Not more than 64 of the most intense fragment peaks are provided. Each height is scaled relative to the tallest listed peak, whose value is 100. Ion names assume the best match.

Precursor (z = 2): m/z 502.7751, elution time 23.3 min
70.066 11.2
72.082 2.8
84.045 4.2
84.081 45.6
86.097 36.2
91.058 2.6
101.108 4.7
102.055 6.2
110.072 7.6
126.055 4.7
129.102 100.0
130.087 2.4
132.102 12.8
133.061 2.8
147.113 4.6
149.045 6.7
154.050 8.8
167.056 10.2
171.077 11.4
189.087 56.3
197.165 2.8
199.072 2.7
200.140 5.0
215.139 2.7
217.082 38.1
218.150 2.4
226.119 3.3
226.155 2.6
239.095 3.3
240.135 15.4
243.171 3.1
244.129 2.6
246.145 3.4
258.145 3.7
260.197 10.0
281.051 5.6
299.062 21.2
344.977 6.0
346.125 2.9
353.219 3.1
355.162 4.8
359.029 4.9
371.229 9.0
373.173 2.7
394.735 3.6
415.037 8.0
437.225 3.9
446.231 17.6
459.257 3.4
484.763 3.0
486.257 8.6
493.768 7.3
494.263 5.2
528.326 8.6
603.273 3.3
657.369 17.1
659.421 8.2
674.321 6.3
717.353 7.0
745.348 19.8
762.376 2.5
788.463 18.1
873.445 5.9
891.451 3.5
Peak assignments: 189.09 = a(2), 84.08 = K-NH3 immonium, 217.08 = b(2), 86.10 = L/I immonium, 745.35 = b(7), 788.46 = y(7), 132.10 = y(1), 260.20 = y(2), 659.42 = y(6), 493.77 = prec-H2O^2+, 717.35 = a(7), 102.06 = E immonium, 873.45 = b(8), 494.26 = prec-NH3^2+, 101.11 = K immonium, 84.05 = E-H2O immonium, 437.23 = b(8)^2+, 394.74 = y(7)^2+, 459.26 = y(8)^2+, 603.27 = b(5), 243.17 = y(2)-NH3, 346.13 = b(3), 199.07 = b(2)-H2O
Leading candidate: SEETRAAKL [99%]
Modifications: none
Elemental formula: C41H73N13O16
Monoisotopic mass: 1003.5298 Da
Precursor error: +5.8 ppm
Share of listed intensity explained: 46%
Bonds covered: 6 of 8
Species: Homo sapiens
Observed mass: 1003.536 Da
Stretches of unproven order: T4-R5

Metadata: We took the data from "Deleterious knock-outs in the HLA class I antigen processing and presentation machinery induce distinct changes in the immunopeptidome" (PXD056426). Sampled organism(s): Homo sapiens. Recorded for this sample: strain: HAP1; material: cultured cells; extract: HLA class I immunopeptides (W6/32 immunoprecipitation). The experiment did not involve protease digestion of the sample. MS2 spectra: HCD, acquired on Q Exactive HF.